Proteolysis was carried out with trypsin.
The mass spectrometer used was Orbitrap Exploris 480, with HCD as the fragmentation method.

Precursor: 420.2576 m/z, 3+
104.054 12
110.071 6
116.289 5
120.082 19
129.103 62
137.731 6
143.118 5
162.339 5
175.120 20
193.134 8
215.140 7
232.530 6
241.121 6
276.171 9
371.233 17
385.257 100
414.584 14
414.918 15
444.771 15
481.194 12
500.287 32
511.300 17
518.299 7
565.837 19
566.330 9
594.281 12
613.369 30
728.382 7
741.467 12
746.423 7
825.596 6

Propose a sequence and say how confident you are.
KELFKIDPLR
Match confidence: 99%

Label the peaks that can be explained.
175.120 y1, 385.257 y3, 193.134 y3^2, 500.287 y4, 613.369 y5, 741.467 y6, 444.771 y7^2, 565.837 y9^2, 371.233 b3, 518.299 b4, 241.121 b2-NH3, 414.584 precursor-NH3^3, 276.171 internal FK, 120.082 F immonium, 414.918 precursor-NH3^3 iso1

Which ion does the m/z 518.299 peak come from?
The m/z 518.299 peak is b4, meaning the first 4 residues (KELF), charge 1+.

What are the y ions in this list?
y1, y3, y4, y5, y6, y7 and y9.

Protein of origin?
DUF4160 domain-containing protein (GFC01_06260, A0A6N7IPE3, Desulfofundulus thermobenzoicus), residues 77 to 86.

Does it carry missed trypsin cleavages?
No cut occurred after K1 and K5, so the count is 2.